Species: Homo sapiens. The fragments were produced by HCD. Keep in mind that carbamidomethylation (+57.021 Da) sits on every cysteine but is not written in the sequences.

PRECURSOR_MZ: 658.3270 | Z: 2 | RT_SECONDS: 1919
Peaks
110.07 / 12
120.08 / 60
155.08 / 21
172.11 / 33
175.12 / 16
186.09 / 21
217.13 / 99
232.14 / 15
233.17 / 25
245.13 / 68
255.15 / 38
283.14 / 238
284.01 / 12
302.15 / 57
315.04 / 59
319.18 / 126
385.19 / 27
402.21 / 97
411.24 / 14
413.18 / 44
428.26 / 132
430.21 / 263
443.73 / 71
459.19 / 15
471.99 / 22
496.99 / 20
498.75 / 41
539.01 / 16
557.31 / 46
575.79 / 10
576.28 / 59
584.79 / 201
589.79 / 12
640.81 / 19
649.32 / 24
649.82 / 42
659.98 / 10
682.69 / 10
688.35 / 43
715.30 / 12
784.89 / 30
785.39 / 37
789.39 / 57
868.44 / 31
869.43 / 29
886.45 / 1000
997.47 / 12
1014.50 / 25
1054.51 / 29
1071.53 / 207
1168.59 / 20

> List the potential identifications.
FPGQPTMEPVGR
ID confidence: secure

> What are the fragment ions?
886.45 = y_8; 430.21 = b_4; 283.14 = int PGQ; 1071.53 = y_10; 584.79 = y_11²⁺; 428.26 = y_4; 217.13 = a_2; 402.21 = a_4; 443.73 = y_8²⁺; 245.13 = b_2; 120.08 = immonium F; 576.28 = y_11-NH3²⁺; 789.39 = y_7; 302.15 = b_3; 557.31 = y_5; 413.18 = b_4-NH3; 688.35 = y_6; 649.82 = p-NH3²⁺; 498.75 = y_9-H2O²⁺; 868.44 = y_8-H2O; 1054.51 = y_10-NH3; 1014.50 = y_9; 649.32 = p-H2O²⁺; 186.09 = int GQ; 155.08 = int PG; 1168.59 = y_11; 175.12 = y_1; 232.14 = y_2; 459.19 = int PTME; 411.24 = y_4-NH3; 997.47 = y_9-NH3; 575.79 = y_11-H2O²⁺

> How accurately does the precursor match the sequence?
The m/z should be 658.3268 in theory, so the error is +0.3 ppm.

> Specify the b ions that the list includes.
b2, b3 and b4.

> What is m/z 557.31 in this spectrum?
Ion: y_5. m/z: 557.31. Corresponds to the last 5 residues (EPVGR), charge 1+.

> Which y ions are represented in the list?
y1, y2, y4, y5, y6, y7, y8, y9, y10 and y11.